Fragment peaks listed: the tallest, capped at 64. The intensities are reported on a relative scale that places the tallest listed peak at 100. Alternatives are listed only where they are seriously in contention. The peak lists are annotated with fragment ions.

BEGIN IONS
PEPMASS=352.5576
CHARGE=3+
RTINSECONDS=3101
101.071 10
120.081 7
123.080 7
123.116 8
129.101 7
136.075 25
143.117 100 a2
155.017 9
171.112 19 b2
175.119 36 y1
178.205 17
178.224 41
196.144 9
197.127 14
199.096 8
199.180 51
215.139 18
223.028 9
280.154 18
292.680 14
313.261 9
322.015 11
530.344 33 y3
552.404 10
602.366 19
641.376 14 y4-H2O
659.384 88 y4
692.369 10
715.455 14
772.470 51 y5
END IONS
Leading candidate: AVILELK(gg)R
Probability correct: 99%
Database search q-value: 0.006
Source protein: Thimet oligopeptidase (THOP1, P52888)
Neutral mass: 1054.651 Da
Order not shown by the fragments: A1-V2, L6-K7

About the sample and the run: The specimen is from Homo sapiens. Experimental condition: strain: HEK293T; material: cells; genotype: mysterin ATPase mutant (K2426A/K2775A) overexpression; extract: K-ε-GG ubiquitin remnant peptide enrichment. The protein sample was treated with trypsin for digestion. MS/MS on Orbitrap Fusion Lumos, fragmentation by HCD.